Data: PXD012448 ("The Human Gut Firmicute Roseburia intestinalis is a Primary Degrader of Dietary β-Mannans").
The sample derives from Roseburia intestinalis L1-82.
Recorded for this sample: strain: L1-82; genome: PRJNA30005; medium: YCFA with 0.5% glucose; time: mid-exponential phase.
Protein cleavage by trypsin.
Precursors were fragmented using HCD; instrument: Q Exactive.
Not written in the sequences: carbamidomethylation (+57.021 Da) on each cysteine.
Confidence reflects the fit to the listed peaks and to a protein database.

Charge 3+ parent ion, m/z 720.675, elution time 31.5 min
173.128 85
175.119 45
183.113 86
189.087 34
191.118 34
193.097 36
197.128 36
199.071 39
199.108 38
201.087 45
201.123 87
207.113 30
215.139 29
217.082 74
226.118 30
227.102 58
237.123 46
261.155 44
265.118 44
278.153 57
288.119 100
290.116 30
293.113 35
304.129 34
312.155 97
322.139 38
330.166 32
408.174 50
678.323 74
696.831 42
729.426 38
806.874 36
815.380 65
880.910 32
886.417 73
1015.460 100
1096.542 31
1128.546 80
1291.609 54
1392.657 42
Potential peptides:
1. LSEAFGYTYLEAHSNAQMK [99%]
Elemental formula: C96H142N24O31S; Theoretical neutral mass: 2158.9994 Da; Backbone bonds with an ion: 11 of 18; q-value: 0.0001; Source protein: Acetolactate synthase isozyme 2 large subunit (ilvG_1, C7G9D7); Location: 528-546; Species: Roseburia intestinalis; Neutral mass: 2159.003 Da
Ion assignments: 278.153 = y2, 678.323 = y6, 815.380 = y7, 886.417 = y8, 1015.460 = y9, 1128.546 = y10, 1291.609 = y11, 1392.657 = y12, 696.831 = y12++, 806.874 = y14++, 201.123 = b2, 330.166 = b3, 183.113 = b2-H2O, 312.155 = b3-H2O, 173.128 = a2, 189.087 = int. SE-CO, 199.071 = int. SE-H2O, 201.087 = int. EA, 217.082 = int. SE, 237.123 = int. YT-CO, 265.118 = int. YT, 288.119 = int. SEA, 304.129 = int. GYT-H2O, 322.139 = int. GYT